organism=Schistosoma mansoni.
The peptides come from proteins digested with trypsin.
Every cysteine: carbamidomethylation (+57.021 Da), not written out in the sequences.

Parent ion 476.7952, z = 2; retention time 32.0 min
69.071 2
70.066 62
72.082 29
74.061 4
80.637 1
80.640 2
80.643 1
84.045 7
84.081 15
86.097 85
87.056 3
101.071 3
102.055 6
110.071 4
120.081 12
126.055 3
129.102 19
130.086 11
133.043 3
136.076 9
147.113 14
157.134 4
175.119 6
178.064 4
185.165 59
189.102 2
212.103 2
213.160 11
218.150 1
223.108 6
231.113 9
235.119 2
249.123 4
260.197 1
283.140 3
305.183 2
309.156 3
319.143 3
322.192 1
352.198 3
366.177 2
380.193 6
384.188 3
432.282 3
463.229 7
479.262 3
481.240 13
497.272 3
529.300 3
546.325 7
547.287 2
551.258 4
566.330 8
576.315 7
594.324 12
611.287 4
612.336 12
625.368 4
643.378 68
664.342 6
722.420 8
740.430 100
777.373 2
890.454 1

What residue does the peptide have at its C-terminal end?
K, that is, lysine.

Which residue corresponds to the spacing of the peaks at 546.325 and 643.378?
Difference 97.053, in line with proline (P) (residue mass 97.053).

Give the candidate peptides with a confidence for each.
VIPPNATLK
P(correct): 99%

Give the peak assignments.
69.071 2 n/a
70.066 62 Imm-P
72.082 29 Imm-V
74.061 4 Imm-T
80.637 1 n/a
80.640 2 n/a
80.643 1 n/a
84.045 7 n/a
84.081 15 Imm-K-NH3
86.097 85 Imm-L/I
87.056 3 Imm-N
101.071 3 n/a
102.055 6 n/a
110.071 4 n/a
120.081 12 n/a
126.055 3 n/a
129.102 19 y1-H2O
130.086 11 y1-NH3
133.043 3 n/a
136.076 9 n/a
147.113 14 y1
157.134 4 n/a
175.119 6 n/a
178.064 4 n/a
185.165 59 a2
189.102 2 n/a
212.103 2 PN internal
213.160 11 b2
218.150 1 n/a
223.108 6 n/a
231.113 9 n/a
235.119 2 n/a
249.123 4 n/a
260.197 1 y2
283.140 3 PNA internal
305.183 2 n/a
309.156 3 PPN internal
319.143 3 n/a
322.192 1 y6++
352.198 3 n/a
366.177 2 n/a
380.193 6 PPNA internal
384.188 3 PNAT internal
432.282 3 y4
463.229 7 n/a
479.262 3 n/a
481.240 13 PPNAT internal
497.272 3 PNATL internal
529.300 3 y5-NH3
546.325 7 y5
547.287 2 n/a
551.258 4 n/a
566.330 8 n/a
576.315 7 n/a
594.324 12 PPNATL internal
611.287 4 n/a
612.336 12 n/a
625.368 4 y6-H2O
643.378 68 y6
664.342 6 n/a
722.420 8 y7-H2O
740.430 100 y7
777.373 2 n/a
890.454 1 n/a

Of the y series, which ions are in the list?
y1, y2, y4, y5, y6 and y7.

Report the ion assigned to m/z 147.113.
You are looking at y1 at m/z 147.113, which corresponds to the last residue (K), charge 1+.

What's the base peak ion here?
m/z 740.430 is labelled y7, which refers to the last 7 residues (PPNATLK), charge 1+.

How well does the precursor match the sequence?
The theoretical value, m/z 476.7949, yields a relative error of +0.6 ppm.